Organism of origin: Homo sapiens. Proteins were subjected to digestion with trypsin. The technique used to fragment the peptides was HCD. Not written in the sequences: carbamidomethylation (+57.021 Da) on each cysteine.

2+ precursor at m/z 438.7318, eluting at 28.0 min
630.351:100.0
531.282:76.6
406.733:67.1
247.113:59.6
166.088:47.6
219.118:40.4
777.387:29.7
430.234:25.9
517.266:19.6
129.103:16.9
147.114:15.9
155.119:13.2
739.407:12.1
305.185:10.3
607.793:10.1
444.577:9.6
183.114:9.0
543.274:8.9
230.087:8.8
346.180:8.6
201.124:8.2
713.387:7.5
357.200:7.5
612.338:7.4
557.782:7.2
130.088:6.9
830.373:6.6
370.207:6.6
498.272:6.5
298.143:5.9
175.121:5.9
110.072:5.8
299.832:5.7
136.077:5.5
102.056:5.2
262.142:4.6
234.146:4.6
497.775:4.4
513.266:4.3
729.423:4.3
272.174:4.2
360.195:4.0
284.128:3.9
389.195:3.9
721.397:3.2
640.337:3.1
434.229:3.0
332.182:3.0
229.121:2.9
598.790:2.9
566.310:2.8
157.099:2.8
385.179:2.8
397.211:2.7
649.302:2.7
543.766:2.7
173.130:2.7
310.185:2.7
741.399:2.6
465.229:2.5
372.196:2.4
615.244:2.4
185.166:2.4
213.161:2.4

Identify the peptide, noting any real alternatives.
VM(+15.99)VPEASK [almost certain, 99%]

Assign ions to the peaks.
630.35 is y6+, 531.28 is y5+, 406.73 is prec-CH4SO++, 247.11 is b2+, 219.12 is a2+, 777.39 is y7+, 129.10 is y1-H2O+, 147.11 is y1+, 305.19 is y3+, 183.11 is b2-CH4SO+, 346.18 is b3+, 713.39 is y7-CH4SO+, 357.20 is y7-CH4SO++, 612.34 is y6-H2O+, 130.09 is y1-NH3+, 298.14 is int PEA, 102.06 is imm(E), 234.15 is y2+, 513.27 is y5-H2O+, 389.20 is y7++, 434.23 is y4+, 397.21 is int VPEA

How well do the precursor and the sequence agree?
Theoretical m/z 438.7284; mass error +7.7 ppm.

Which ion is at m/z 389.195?
It is y7++ at m/z 389.195: the last 7 residues (MVPEASK), charge 2+.

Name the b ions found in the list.
b2 and b3.